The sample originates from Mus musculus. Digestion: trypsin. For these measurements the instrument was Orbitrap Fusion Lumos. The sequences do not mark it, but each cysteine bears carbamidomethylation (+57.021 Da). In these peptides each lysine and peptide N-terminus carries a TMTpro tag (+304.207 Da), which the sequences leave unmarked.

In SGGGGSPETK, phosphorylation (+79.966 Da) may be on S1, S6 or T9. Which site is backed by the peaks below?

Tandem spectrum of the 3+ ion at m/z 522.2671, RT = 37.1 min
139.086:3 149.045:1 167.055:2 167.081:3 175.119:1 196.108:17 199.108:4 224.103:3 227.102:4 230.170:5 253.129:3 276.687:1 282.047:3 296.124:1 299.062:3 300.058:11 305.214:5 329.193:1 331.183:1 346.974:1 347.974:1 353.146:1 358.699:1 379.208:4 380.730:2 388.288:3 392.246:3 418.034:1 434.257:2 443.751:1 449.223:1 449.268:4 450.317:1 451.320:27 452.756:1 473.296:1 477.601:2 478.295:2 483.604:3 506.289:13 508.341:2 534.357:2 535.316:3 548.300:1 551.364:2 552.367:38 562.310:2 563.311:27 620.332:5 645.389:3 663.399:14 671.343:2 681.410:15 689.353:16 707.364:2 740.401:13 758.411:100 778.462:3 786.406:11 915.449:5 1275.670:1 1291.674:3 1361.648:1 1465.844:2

The site is S6: SGGGGS(ph)PETK. On the basis of y2 at 552.367, y3 at 681.410 and y4 at 778.462, the site that fits is S6, not T9. Ion evidence (b3 at 506.289, b4 at 563.311 and b5 at 620.332) fits S6, not S1.

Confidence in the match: near certain
Matched peaks:
ion	m/z
y1	451.320
y2	552.367
y2^2	276.687
y3	681.410
y4	778.462
b1	392.246
b2	449.268
b3	506.289
b4	563.311
b5	620.332
y2-18	534.357
y3-18	663.399
y4-18^2	380.730
y6-98^2	452.756
b6-98	689.353
b7-98	786.406
b8-98	915.449
a3	478.295
a4	535.316
int. PE-28	199.108
int. PE	227.102
int. GGS(ph)	282.047
tag ion	305.214